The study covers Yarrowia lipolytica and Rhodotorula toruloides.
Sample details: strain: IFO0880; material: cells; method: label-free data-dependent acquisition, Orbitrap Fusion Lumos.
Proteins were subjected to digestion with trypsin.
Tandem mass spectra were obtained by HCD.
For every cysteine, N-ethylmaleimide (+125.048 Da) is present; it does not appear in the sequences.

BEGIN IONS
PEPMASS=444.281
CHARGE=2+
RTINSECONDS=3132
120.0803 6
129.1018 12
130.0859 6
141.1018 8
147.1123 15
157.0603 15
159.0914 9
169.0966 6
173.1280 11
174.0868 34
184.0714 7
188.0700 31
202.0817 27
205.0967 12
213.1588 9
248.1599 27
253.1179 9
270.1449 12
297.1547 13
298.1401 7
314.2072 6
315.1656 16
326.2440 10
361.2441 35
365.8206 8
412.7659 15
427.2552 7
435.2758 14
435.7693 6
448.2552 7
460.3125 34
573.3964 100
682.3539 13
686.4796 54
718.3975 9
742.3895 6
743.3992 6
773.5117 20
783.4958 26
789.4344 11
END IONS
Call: NSILVLTK
Est. probability: 0.99
PTMs: none
Chemical formula: C40H74N10O12
Share of listed intensity explained: 67%
Bonds covered: 7 of 7
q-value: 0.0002
Precursor neutral mass: 886.547 Da
Peak identities: {"y1-H2O": 129.1018, "y1-NH3": 130.0859, "y1": 147.1123, "a2": 174.0868, "b2-H2O": 184.0714, "b2": 202.0817, "internal LV": 213.1588, "y2": 248.1599, "b3-H2O": 297.1547, "b3-NH3": 298.1401, "internal SIL": 314.2072, "b3": 315.1656, "internal ILV": 326.2440, "y3": 361.2441, "prec-H2O^2": 435.2758, "prec-NH3^2": 435.7693, "y4": 460.3125, "y5": 573.3964, "y6": 686.4796, "y7": 773.5117}